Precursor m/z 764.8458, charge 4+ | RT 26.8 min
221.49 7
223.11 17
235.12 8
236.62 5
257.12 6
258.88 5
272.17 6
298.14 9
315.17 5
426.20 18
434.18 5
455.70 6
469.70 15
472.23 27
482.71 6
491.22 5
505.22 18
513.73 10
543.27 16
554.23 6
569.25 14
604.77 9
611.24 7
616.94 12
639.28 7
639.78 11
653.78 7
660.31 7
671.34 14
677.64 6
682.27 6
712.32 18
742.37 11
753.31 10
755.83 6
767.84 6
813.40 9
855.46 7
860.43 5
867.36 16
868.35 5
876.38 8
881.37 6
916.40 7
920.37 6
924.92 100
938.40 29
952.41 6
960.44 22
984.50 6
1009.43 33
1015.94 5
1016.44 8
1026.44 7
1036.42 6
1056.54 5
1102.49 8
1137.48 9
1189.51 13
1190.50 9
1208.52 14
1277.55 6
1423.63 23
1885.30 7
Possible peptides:
1) AGQPHSSSDAAQAPAEQPHSSSDAAQAPCPR, 0.99
Mods: none | Explained intensity: 75% | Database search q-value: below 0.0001 | From protein: DNA-3-methyladenine glycosylase (MPG, P29372) | Position in protein: 28-58 | Species: Homo sapiens
Identified fragments: 272.17 y2 | 472.23 y4 | 236.62 y4 2+ | 543.27 y5 | 671.34 y6 | 742.37 y7 | 813.40 y8 | 1102.49 y11 | 1189.51 y12 | 1423.63 y14 | 712.32 y14 2+ | 876.38 y17 2+ | 924.92 y18 2+ | 616.94 y18 3+ | 960.44 y19 2+ | 257.12 b3 | 867.36 b9 | 434.18 b9 2+ | 938.40 b10 | 469.70 b10 2+ | 1009.43 b11 | 505.22 b11 2+ | 1137.48 b12 | 569.25 b12 2+ | 1208.52 b13 | 604.77 b13 2+ | 767.84 y15-NH3 2+ | 916.40 y18-NH3 2+ | 1015.94 y20-NH3 2+ | 920.37 b10-H2O | 1190.50 b13-H2O | 235.12 int. PH | 298.14 int. PAE | 426.20 int. PAEQ | 611.24 int. PHSSSD | 660.31 int. PAEQPH | 1016.44 y20-NH3 2+ M+1

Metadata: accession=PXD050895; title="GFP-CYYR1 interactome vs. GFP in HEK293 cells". The sample was taken from Homo sapiens. Digestion enzyme: trypsin. Measured on Q Exactive HF-X (HCD).